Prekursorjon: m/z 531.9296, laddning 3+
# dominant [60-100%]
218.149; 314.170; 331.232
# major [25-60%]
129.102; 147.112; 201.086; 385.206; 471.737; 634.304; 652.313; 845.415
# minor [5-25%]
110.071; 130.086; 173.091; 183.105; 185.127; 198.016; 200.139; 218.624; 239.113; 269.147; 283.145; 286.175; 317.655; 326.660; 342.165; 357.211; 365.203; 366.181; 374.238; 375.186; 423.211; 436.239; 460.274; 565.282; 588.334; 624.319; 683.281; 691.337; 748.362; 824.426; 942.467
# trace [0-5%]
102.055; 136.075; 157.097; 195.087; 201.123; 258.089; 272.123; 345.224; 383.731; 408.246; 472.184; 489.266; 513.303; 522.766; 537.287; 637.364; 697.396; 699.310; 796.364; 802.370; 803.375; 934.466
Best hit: RAHAESPPC(+57.02)VDNLK - high, 99%
Modifications: carbamidomethylation on C9
Formula: C66H108N22O22S
Monoisotopic mass: 1592.7729 Da
Mass error: -3.7 ppm
Explained intensity: 47%
From protein: Calcium uptake protein 1, mitochondrial (MICU1, Q9BPX6)
Protein positions: 54-67
Measured neutral mass: 1592.767 Da
Peaks accounted for:
  147.112 y1
  374.238 y3
  489.266 y4
  588.334 y5
  748.362 y6
  845.415 y7
  423.211 y7^2+
  942.467 y8
  471.737 y8^2+
  365.203 b3
  183.105 b3^2+
  436.239 b4
  218.624 b4^2+
  565.282 b5
  283.145 b5^2+
  652.313 b6
  326.660 b6^2+
  375.186 b7^2+
  129.102 y1-H2O
  130.086 y1-NH3
  357.211 y3-NH3
  634.304 b6-H2O
  317.655 b6-H2O^2+
  366.181 b7-H2O^2+
  408.246 a4
  537.287 a5
  624.319 a6
  472.184 internal PC(+57.02)VD
  683.281 internal PPC(+57.02)VDN
  699.310 internal PC(+57.02)VDNL
  102.055 imm(E)
  110.071 imm(H)

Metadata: The origin of the sample is Homo sapiens. Conditions of this sample: strain: HEK293; material: cells; extract: total proteome; method: SILAC labelling; fraction: 02. Digest: trypsin. The fragmentation method was HCD.